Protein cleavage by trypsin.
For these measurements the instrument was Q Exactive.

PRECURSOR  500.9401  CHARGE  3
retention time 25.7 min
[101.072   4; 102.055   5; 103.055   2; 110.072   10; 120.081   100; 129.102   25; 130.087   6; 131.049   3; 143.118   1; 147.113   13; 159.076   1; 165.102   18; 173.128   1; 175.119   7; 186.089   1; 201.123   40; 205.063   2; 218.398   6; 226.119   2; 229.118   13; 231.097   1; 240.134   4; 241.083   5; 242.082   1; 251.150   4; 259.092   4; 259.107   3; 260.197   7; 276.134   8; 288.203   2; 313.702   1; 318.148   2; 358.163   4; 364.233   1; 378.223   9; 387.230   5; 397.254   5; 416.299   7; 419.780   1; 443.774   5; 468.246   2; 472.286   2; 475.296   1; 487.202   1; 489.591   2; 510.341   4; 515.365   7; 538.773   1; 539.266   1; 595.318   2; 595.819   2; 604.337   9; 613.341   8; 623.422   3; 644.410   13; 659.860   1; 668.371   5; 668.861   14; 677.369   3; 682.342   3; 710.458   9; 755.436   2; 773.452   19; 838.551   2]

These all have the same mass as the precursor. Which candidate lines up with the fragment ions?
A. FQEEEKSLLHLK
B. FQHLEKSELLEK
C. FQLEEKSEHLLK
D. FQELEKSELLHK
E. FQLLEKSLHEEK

A, FQEEEKSLLHLK. Matches among the b and y ions: 11 for A, 4 for B, 6 for C, 6 for D and 4 for E.

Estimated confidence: 0.99
Annotated peaks: [(101.07, "imm Q"), (102.06, "imm E"), (110.07, "imm H"), (120.08, "imm F"), (129.10, "y1-H2O"), (130.09, "y1-NH3"), (147.11, "y1"), (173.13, "int. SL-CO"), (201.12, "int. SL"), (231.10, "int. EE-CO"), (241.08, "int. EE-H2O"), (251.15, "int. LH"), (259.09, "int. EE"), (259.11, "b2-NH3"), (260.20, "y2"), (276.13, "b2"), (364.23, "int. LLH"), (397.25, "y3"), (419.78, "y7++"), (475.30, "y8-H2O++"), (510.34, "y4"), (604.34, "y10-H2O++"), (613.34, "y10++"), (623.42, "y5"), (668.37, "y11-H2O++"), (677.37, "y11++"), (710.46, "y6"), (838.55, "y7")]